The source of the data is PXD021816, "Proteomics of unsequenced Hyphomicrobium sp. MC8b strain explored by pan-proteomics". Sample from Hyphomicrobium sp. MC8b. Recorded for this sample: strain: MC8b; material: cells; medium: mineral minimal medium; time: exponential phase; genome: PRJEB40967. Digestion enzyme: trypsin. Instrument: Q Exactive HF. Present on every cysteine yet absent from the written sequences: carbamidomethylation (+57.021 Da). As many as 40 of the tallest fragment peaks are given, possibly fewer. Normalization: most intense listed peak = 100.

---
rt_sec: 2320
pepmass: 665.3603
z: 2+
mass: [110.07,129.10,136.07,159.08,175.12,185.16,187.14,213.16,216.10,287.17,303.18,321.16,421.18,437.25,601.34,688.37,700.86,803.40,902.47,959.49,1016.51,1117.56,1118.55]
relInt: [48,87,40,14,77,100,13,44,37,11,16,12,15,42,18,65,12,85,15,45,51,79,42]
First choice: VLTGGVDSNALQR
How sure: 0.99
Close rivals: none close
Modifications: none | Molecular formula: C55H96N18O20 | Monoisotopic mass: 1328.7048 Da | Intensity explained: 67% | Neutral mass: 1328.706 Da | Residues whose order the peaks leave open: V1-L2, N9-L11
Fragment ions:
int. TG	159.08
y1+	175.12
a2+	185.16
b2+	213.16
int. TGG	216.10
y2+	303.18
y5+	601.34
y6+	688.37
y7+	803.40
y8+	902.47
y9+	959.49
y10+	1016.51
y11+	1117.56